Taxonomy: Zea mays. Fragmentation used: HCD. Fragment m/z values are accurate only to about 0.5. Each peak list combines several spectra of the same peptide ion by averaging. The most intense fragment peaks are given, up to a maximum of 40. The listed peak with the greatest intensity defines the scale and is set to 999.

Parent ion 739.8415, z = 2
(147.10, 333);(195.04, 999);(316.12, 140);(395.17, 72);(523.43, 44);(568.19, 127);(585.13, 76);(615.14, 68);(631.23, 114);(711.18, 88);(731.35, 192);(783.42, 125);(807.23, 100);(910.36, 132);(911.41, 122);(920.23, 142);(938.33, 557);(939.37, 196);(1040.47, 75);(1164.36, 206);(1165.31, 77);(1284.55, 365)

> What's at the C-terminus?
K, lysine.

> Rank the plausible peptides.
GHEDEQEIPEPAK [0.99]

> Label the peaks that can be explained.
147.10 (y1); 195.04 (b2); 523.43 (y5-H2O); 568.19 (b5); 631.23 (b11²⁺); 711.18 (y12²⁺); 783.42 (y7); 807.23 (b7-H2O); 910.36 (a8); 911.41 (y8); 920.23 (b8-H2O); 938.33 (b8); 939.37 (b8 isotope); 1040.47 (y9); 1164.36 (b10); 1165.31 (b10 isotope); 1284.55 (y11)